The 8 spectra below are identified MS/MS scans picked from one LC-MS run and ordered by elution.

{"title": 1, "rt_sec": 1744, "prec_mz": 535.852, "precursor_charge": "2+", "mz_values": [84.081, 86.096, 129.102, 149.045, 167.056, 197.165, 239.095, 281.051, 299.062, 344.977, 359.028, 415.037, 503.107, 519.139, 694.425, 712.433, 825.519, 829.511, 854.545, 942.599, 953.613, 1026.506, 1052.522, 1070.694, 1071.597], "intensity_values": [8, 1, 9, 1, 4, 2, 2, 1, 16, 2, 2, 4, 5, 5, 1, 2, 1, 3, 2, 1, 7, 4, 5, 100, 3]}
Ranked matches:
1) KIIKENKVV, 85%
2) KILDKQKVV, 5%
Modifications: none
Elemental formula: C49H91N13O13
Intensity explained: 64%
Precursor neutral mass: 1069.689 Da
Matched peaks (first sequence): parent = 1070.69, immonium K-NH3 = 84.08, b8 = 953.61, y7 = 829.51, b7 = 854.55, immonium L/I = 86.10, y8 = 942.60

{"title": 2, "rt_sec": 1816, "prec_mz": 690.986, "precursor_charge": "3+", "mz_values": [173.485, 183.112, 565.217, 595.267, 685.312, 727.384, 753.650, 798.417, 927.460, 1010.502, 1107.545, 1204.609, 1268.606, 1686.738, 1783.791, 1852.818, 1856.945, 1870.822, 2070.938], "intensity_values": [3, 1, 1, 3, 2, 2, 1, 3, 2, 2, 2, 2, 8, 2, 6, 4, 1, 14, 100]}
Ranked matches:
1) VTSPSSDEPPM[Oxidation]EASQSHLR, 90%
Modifications: oxidation on M11
Elemental formula: C84H135N25O34S
Intensity explained: 96%
Protein: Eukaryotic translation initiation factor 4E-binding protein 1 (EIF4EBP1, Q13541)
Precursor neutral mass: 2069.936 Da
Matched peaks: parent = 2070.94, y17 = 1870.82, y11 = 1268.61, y16 = 1783.79, y17-H2O = 1852.82, y16 3+ = 595.27, y7 = 798.42, y8 = 927.46, y9-CH4SO = 1010.50, y15 = 1686.74, y6 = 727.38, y10-CH4SO = 1107.55, y11-CH4SO = 1204.61, parent-NH3 3+ = 685.31, b2-H2O = 183.11

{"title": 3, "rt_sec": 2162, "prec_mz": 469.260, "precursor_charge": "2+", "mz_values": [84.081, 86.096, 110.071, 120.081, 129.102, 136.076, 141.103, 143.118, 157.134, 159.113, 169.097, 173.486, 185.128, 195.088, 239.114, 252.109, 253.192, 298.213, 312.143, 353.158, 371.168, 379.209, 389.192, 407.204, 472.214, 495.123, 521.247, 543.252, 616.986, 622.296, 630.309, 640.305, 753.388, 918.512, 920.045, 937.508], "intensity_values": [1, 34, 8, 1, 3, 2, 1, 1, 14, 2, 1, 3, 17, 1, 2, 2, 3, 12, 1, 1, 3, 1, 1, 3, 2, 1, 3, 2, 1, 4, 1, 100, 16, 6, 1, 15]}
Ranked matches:
1) ALIPATHNT, 99%
Modifications: none
Elemental formula: C41H68N12O13
Intensity explained: 89%
Protein: CREB-regulated transcription coactivator 1 (CRTC1, Q6UUV9)
Precursor neutral mass: 936.505 Da
Matched peaks: y6 = 640.31, immonium L/I = 86.10, b2 = 185.13, y7 = 753.39, parent = 937.51, a2 = 157.13, b3 = 298.21, immonium H = 110.07, y6-H2O = 622.30, y3 = 371.17, int PATH = 407.20, int PATHN = 521.25, int TH = 239.11, y5 = 543.25, int HN = 252.11, y4 = 472.21, y6-NH3 2+ = 312.14, y3-H2O = 353.16, int PA = 169.10, int PA-CO = 141.10

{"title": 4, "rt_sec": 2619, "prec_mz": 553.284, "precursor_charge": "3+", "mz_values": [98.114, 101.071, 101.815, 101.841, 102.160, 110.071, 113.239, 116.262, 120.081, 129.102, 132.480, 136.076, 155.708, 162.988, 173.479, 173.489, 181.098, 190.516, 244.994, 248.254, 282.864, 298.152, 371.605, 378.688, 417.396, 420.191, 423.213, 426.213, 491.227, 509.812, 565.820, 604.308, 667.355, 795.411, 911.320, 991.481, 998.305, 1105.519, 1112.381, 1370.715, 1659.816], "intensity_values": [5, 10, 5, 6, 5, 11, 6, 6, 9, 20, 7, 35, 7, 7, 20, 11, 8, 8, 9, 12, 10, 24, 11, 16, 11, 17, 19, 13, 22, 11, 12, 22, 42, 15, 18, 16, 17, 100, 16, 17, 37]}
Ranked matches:
1) YQQALTSAQLQQHAA, 99%
Modifications: none
Elemental formula: C71H112N22O24
Intensity explained: 34%
Protein: Muscleblind-like protein 2 (MBNL2, Q5VZF2)
Precursor neutral mass: 1656.830 Da
Matched peaks: y6 = 667.36, immonium Y = 136.08, y3 = 298.15, b5 = 604.31, b4 = 491.23, b3 = 420.19, b9 = 991.48, y7 = 795.41, y4 = 426.21, immonium H = 110.07, immonium Q = 101.07

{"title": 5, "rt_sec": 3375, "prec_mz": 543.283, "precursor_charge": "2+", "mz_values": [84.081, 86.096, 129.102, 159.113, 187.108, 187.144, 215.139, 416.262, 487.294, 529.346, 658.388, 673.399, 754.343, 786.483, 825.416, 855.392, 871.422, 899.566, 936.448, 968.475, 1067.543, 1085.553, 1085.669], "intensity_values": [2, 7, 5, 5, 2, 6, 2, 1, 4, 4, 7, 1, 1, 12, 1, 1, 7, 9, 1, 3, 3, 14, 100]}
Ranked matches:
1) TLSDKYM[Oxidation]LV, 90%
Modifications: oxidation on M7
Elemental formula: C48H80N10O16S
Intensity explained: 22%
Protein: G2/M phase-specific E3 ubiquitin-protein ligase (G2E3, Q7L622)
Precursor neutral mass: 1084.551 Da
Matched peaks: parent = 1085.55, immonium L/I = 86.10, y7 = 871.42, a2 = 187.14, b8 = 968.48, b2 = 215.14, immonium K-NH3 = 84.08, b7 = 855.39

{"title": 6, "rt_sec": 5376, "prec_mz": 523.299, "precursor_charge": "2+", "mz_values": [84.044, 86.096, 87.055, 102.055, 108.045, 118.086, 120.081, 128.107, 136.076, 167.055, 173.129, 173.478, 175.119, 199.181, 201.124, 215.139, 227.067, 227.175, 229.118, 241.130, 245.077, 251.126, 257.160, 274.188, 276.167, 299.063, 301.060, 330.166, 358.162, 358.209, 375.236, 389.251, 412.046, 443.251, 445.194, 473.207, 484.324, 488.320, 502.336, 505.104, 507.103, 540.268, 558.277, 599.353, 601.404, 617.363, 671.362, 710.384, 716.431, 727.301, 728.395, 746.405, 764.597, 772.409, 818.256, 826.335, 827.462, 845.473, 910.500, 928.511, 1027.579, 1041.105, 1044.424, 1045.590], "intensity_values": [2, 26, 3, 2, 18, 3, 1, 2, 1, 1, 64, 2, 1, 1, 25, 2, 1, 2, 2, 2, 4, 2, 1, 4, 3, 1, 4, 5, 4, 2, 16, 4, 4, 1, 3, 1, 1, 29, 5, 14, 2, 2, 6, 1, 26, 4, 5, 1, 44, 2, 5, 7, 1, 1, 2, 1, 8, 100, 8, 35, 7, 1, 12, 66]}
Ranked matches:
1) SLEDLLTRV, 99%
Modifications: none
Elemental formula: C45H80N12O16
Intensity explained: 81%
Protein: Biogenesis of lysosome-related organelles complex 1 subunit 4 (BLOC1S4, Q9NUP1)
Precursor neutral mass: 1044.583 Da
Matched peaks: y7 = 845.47, parent = 1045.59, a2 = 173.13, y6 = 716.43, b8 = 928.51, y4 = 488.32, immonium L/I = 86.10, y5 = 601.40, b2 = 201.12, y3 = 375.24, y7-H2O = 827.46, b8-H2O = 910.50, b5 = 558.28, b6 = 671.36, b3 = 330.17, int LED = 358.16, y2 = 274.19, int ED = 245.08, b4 = 445.19, y1 = 118.09, immonium E = 102.06, int DL = 229.12, y3-NH3 = 358.21, int LT = 215.14, immonium E-H2O = 84.04, b5-H2O = 540.27, int LL = 227.18, int LL-CO = 199.18, int ED-H2O = 227.07, int DLLT = 443.25, y2-NH3 = 257.16, int LLTR = 484.32, b7 = 772.41

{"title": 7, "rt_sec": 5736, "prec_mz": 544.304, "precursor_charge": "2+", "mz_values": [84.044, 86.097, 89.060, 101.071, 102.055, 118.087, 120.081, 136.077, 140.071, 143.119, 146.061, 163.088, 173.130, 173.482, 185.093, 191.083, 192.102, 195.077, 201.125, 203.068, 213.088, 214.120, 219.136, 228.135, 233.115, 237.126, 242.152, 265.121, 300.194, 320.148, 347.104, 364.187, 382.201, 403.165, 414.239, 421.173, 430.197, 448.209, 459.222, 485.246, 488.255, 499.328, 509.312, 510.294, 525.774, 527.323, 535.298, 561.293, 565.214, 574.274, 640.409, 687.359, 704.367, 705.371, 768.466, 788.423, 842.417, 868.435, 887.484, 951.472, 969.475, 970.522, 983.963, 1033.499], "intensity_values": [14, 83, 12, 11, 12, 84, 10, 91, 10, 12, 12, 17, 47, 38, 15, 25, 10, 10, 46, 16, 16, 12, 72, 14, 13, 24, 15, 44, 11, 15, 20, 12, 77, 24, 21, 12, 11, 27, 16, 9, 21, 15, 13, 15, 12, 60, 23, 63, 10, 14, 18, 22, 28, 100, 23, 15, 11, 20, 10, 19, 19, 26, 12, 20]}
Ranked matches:
1) SLVNILQSDV, 99%
Modifications: none
Elemental formula: C47H82N12O17
Intensity explained: 41%
Protein: E3 ubiquitin-protein ligase UBR2 (UBR2, Q8IWV8)
Precursor neutral mass: 1086.593 Da
Matched peaks: y1 = 118.09, immonium L/I = 86.10, y5 = 561.29, b5 = 527.32, a2 = 173.13, b2 = 201.13, y4 = 448.21, b9 = 970.52, parent-H2O 2+ = 535.30, b7 = 768.47, b4 = 414.24, b6 = 640.41, y3 = 320.15, a5 = 499.33, b5-NH3 = 510.29, y7 = 788.42, immonium Q-NH3 = 84.04, b5-H2O = 509.31, y2 = 233.12, b3 = 300.19, immonium Q = 101.07, y4-H2O = 430.20, y8 = 887.48

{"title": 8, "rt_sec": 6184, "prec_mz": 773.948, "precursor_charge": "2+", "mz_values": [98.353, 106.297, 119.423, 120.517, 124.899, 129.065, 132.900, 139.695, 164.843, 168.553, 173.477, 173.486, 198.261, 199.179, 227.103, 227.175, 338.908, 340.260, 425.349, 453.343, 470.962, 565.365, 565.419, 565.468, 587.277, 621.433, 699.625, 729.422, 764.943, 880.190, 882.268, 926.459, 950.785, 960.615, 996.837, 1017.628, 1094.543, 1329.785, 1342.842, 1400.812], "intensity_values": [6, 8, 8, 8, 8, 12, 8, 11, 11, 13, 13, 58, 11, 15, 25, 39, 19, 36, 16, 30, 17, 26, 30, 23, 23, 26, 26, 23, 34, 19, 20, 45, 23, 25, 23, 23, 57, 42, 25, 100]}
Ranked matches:
1) LLLLPAPELGPSQAGA, 99%
Modifications: none
Elemental formula: C71H119N17O21
Intensity explained: 56%
Protein: Protein canopy homolog 3 (CNPY3, Q9BT09)
Precursor neutral mass: 1545.881 Da
Matched peaks: b14 = 1400.81, y12 = 1094.54, y10 = 926.46, b13 = 1329.79, b2 = 227.18, b3 = 340.26, parent-H2O 2+ = 764.94, b4 = 453.34, b6 = 621.43, int PE = 227.10, b9 = 960.62, y7 = 587.28, b10 = 1017.63, a4 = 425.35, a2 = 199.18, y2-H2O = 129.07

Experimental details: Derived from Homo sapiens. No protease digestion was performed before the peptides were measured. The spectra were recorded on Orbitrap Fusion.